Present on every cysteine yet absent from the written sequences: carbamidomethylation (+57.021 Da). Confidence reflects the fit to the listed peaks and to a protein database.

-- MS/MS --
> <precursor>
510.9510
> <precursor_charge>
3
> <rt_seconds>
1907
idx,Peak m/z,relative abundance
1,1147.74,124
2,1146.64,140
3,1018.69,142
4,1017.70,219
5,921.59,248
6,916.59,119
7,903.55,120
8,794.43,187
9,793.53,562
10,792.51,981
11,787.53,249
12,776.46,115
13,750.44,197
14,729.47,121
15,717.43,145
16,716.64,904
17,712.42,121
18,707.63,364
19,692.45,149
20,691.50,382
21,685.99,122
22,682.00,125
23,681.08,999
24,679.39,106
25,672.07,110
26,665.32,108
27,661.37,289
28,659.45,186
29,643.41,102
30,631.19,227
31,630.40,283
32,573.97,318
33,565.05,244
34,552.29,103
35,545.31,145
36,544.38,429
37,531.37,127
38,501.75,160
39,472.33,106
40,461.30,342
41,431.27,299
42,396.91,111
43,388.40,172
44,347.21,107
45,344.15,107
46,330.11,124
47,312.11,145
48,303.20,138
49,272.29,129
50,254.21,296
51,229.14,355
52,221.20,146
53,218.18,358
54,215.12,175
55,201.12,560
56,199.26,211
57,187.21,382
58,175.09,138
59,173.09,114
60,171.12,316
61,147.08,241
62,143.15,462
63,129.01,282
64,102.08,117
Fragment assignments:
147.08 y_1
218.18 y_2
347.21 y_3
531.37 y_5
659.45 y_6
787.53 y_7
916.59 y_8
1017.70 y_9
1146.64 y_10
573.97 y_10 2+
630.40 y_11 2+
681.08 y_12 2+
716.64 y_13 2+
171.12 b_2
272.29 b_3
254.21 b_3-H2O
143.15 a_2
330.11 y_3-NH3 or y_6 2+
1018.69 y_9 isotope
1147.74 y_10 isotope
Putative IDs:
#1 VATLETEKQALEAK [very strong]
Modifications: none
Monoisotopic mass: 1529.8301 Da
Bond coverage: 12 of 13
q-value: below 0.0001
Protein: Uncharacterized protein (TGME49_244470, S8GFE9)
Species: Toxoplasma gondii
Precursor neutral mass: 1529.831 Da
Order taken from the database: A10-L11

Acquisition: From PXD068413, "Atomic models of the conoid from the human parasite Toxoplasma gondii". The sample analysed here came from Toxoplasma gondii. The protease used was trypsin. Data acquired on Orbitrap Eclipse. Fragment masses are of low resolution, good to about 0.5 m/z.